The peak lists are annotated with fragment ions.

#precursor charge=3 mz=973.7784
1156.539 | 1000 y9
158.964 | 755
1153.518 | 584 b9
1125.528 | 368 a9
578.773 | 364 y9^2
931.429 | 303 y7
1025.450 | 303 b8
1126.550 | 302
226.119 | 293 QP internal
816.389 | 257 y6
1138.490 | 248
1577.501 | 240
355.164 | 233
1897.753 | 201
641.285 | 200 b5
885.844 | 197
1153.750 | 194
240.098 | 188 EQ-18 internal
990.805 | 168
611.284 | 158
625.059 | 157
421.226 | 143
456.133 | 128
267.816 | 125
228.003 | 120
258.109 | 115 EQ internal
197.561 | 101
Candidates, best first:
1) REPEEQQQQPQEQQPQDQQEQQR (confidence 0.90)
Modifications: none; Share of listed intensity explained: 53%; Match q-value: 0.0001; From protein: Mitochondrial respiratory chain complexes assembly protein YTA12 (MMYC01_200673, A0A175WE04); Position in protein: 80-102; Organism: Madurella mycetomatis; Neutral mass: 2918.313 Da; Stretches of unproven order: R1-E5, P10-Q14, P15-Q16, Q18-R23

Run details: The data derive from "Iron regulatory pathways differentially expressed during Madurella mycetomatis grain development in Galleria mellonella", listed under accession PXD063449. The sample material stems from Madurella mycetomatis. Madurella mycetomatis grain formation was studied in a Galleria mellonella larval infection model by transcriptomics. Digestion of the proteins employed trypsin. Instrument: Q Exactive, HCD.